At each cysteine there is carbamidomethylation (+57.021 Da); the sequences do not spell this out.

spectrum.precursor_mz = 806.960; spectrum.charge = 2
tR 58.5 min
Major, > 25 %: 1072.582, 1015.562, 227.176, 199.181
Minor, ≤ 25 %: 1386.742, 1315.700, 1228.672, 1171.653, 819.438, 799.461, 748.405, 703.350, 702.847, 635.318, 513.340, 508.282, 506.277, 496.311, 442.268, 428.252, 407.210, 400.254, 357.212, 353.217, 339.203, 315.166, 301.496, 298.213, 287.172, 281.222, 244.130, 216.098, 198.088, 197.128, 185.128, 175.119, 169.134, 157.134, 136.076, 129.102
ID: LLASGVGPVALEVTMR
ID confidence: high, 99%
Modifications: none
Intensity explained: 84%
Ion assignments: 175.119 is y1; 407.210 is y3; 506.277 is y4; 635.318 is y5; 748.405 is y6; 819.438 is y7; 1015.562 is y9; 508.282 is y9²⁺; 1072.582 is y10; 1171.653 is y11; 1228.672 is y12; 1315.700 is y13; 1386.742 is y14; 227.176 is b2; 298.213 is b3; 442.268 is b5; 199.181 is a2; 157.134 is internal LA-CO; 169.134 is internal PV-CO; 185.128 is internal LA; 197.128 is internal PV; 198.088 is internal ASG-H2O; 216.098 is internal ASG; 244.130 is internal SGV; 315.166 is internal ASGV; 353.217 is internal VGPV

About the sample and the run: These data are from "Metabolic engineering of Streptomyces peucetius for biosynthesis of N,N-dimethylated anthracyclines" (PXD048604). The biological material was derived from Streptomyces peucetius subsp. caesius. The peptides result from digestion with trypsin. The instrument was Q Exactive HF, and the fragmentation method was HCD.